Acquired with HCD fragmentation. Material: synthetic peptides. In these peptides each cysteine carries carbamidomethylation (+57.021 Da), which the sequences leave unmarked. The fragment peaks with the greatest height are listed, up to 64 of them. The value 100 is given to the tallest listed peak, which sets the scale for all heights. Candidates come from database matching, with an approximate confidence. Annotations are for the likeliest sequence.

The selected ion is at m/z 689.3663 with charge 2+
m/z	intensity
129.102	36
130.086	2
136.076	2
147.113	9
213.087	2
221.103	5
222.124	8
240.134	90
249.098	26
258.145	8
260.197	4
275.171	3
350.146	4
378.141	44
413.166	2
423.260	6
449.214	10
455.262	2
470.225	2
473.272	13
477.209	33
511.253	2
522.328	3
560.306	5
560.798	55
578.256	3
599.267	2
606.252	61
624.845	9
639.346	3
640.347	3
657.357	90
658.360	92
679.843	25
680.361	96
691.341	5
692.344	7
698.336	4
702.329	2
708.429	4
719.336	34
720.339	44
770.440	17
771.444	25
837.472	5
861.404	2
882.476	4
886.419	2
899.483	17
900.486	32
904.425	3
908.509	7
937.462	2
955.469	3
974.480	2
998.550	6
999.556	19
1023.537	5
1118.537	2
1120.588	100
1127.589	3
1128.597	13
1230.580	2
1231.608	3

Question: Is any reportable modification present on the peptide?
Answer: None to report.

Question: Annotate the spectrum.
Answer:
- y1 +K, 147.113
- y2 +L, 260.197
- y3 +Y, 423.260
- y4 +V, 522.328
- y6 +SV, 708.429
- y7 +E, 837.472
- y8 +A, 908.509
- y9 +D, 1023.537
- y10 +P, 1120.588
- y10^2, 560.798
- y11^2 +K, 624.845
- b2 +EK, 258.145
- b4 +PD, 470.225
- b9, 955.469
- b10 +Y, 1118.537
- y1-H2O, 129.102
- y1-NH3, 130.086
- b2-H2O, 240.134
- b9-H2O, 937.462
- p-H2O^2, 680.361
- int(PDAE), 413.166
- int(PDAESV), 599.267
- imm(Y), 136.076

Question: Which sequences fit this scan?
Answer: EKPDAESVVYLK [99%]

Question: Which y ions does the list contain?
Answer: y1, y2, y3, y4, y6, y7, y8, y9, y10 and y11.

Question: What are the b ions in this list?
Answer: b2, b4, b9 and b10.

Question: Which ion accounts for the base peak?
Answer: It is y10 at m/z 1120.588: the last 10 residues (PDAESVVYLK), charge 1+.

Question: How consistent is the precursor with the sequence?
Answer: m/z (calc) = 689.3666; error = -0.5 ppm.